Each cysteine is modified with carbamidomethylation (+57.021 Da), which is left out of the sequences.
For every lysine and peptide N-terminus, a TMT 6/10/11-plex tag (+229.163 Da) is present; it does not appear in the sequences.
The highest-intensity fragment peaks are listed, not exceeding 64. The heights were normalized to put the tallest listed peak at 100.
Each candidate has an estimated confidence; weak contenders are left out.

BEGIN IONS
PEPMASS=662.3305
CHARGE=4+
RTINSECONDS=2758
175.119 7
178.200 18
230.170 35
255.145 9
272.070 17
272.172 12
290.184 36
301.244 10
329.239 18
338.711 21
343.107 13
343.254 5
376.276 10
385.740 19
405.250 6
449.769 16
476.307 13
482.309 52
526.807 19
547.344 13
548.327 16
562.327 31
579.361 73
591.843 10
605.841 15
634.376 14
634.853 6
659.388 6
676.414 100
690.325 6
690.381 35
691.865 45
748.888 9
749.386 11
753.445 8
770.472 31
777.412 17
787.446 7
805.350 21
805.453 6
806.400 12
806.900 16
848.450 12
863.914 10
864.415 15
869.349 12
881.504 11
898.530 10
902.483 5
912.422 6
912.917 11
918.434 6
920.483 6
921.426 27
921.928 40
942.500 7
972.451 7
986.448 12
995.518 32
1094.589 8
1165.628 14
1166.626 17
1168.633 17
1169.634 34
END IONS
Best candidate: IVRGDQPGASGDNDDDEPPPLPR
Reliability: 0.99
Modifications: only the fixed ones
Formula: C108[13C]4H177N32[15N]O41
Monoisotopic mass: 2645.2884 Da
Share of listed intensity explained: 64%
Bond coverage: 16 of 22
From protein: Membrane-associated progesterone receptor component 1 (Pgrmc1, O55022)
Protein positions: 45-67
Taxon: Mus musculus
Neutral mass: 2645.293 Da
Ion assignments: 175.119: y1 +R, 272.172: y2 +P, 482.309: y4 +PL, 579.361: y5 +P, 290.184: y5(2+), 676.414: y6 +P, 338.711: y6(2+), 805.453: y7 +E, 920.483: y8 +D, 343.254: b1 +I, 770.472: b5, 385.740: b5(2+), 898.530: b6 +Q, 449.769: b6(2+), 526.807: b8(2+) +PG, 562.327: b9(2+) +A, 605.841: b10(2+) +S, 691.865: b12(2+) +GD, 748.888: b13(2+) +N, 806.400: b14(2+) +D, 863.914: b15(2+) +D, 921.426: b16(2+) +D, 255.145: y2-NH3, 659.388: y6-NH3, 787.446: y7-H2O, 753.445: b5-NH3, 881.504: b6-NH3, 912.422: b16-H2O(2+), 912.917: b16-NH3(2+), 405.250: int. PPPL, 230.170: whole tag, 749.386: b13(2+) 13C, 806.900: b14(2+) 13C, 864.415: b15(2+) 13C, 921.928: b16(2+) 13C

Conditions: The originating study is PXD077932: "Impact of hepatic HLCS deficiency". Material from Mus musculus was analysed. Conditions of this sample: run type: fraction series; material: liver; genotype: Hlcs floxed; time: 24 h fasted; tmt mix: eGFP-injected control and iCre-injected Hlcs liver knockout; fraction: 11. enzyme=trypsin. Precursors were fragmented using HCD; instrument: Orbitrap Fusion Lumos.